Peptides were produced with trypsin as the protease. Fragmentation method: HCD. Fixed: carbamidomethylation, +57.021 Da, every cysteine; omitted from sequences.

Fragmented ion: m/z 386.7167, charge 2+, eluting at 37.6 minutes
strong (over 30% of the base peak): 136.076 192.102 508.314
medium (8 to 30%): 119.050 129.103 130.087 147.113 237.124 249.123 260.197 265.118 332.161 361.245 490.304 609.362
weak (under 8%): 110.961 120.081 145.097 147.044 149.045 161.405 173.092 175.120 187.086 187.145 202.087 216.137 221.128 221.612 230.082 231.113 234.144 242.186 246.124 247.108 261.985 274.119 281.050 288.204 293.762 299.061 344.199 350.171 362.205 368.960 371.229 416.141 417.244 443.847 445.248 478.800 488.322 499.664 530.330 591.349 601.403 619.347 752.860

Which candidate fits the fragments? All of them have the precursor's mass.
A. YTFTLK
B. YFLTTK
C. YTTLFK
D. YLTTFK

A (YTFTLK). Matched fragment ions of the b and y series: 6 for A, 2 for B, 4 for C and 2 for D.

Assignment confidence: 99%
Peak annotations: imm F at 120.081, y1-H2O at 129.103, y1-NH3 at 130.087, imm Y at 136.076, y1 at 147.113, int TF-CO at 221.128, int TF-H2O at 231.113, a2 at 237.124, y2-H2O at 242.186, b2-H2O at 247.108, int TF at 249.123, y2 at 260.197, b2 at 265.118, int TFT-H2O at 332.161, int FTL-H2O at 344.199, int TFT at 350.171, y3 at 361.245, int FTL at 362.205, y4-H2O at 490.304, y4 at 508.314, y5-H2O at 591.349, y5 at 609.362